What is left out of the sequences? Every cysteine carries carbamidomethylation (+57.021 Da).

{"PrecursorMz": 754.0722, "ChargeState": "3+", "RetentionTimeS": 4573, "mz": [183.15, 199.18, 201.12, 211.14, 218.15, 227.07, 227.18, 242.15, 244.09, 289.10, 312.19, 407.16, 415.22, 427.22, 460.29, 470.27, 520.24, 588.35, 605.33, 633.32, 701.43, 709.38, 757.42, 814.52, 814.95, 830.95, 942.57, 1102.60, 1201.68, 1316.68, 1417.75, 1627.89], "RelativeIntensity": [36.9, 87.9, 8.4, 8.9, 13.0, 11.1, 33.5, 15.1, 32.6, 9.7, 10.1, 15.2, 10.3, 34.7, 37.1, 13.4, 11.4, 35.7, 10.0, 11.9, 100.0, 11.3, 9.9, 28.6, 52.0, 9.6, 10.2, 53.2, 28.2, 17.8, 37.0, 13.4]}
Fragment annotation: {"y5": 701.43, "a2": 199.18, "y8": 1102.60, "y3": 460.29, "y11": 1417.75, "internal-PI-CO": 183.15, "y4": 588.35, "internal-PITD": 427.22, "b2": 227.18, "internal-QD": 244.09, "y6": 814.52, "y9": 1201.68, "y10": 1316.68, "internal-QDY": 407.16, "internal-LQ": 242.15, "y13": 1627.89, "b4": 470.27, "y2": 218.15, "b5": 633.32, "internal-LQDY": 520.24, "y11²⁺": 709.38, "y7": 942.57, "internal-PIT": 312.19, "a5": 605.33, "y12-NH3²⁺": 757.42, "internal-CQ": 289.10, "internal-PI": 211.14, "y2-NH3": 201.12}
Candidate sequences:
1) LLQDYPITDVCQILQK(+114.04)AK (99%)
PTMs: a diglycine remnant of ubiquitin on K16; Elemental formula: C100H166N26O31S; Theoretical neutral mass: 2259.1933 Da; Intensity explained: 90%; Organism: Mus musculus; Order not fixed by the main ion series: Q3-D4, P6-I7, A17-K18

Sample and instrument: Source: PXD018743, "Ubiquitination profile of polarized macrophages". Source organism: Mus musculus. The study profiles protein ubiquitination in mouse macrophages polarized by different stimuli. Macrophages treated with PBS (control), LPS (pro-inflammatory) or IL-4 (alternative stimulation) were subjected to ubiquitin-remnant (K-ε-GG) peptide enrichment and label-free LC-MS/MS, one run per condition. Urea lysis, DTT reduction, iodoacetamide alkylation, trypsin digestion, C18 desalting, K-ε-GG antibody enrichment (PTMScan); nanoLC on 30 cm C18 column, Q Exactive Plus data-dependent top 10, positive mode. Experimental condition: material: macrophages; treatment: interleukin-4; extract: K-ε-GG ubiquitin remnant peptide enrichment. The sample was digested using trypsin. Which fragmentation method? HCD.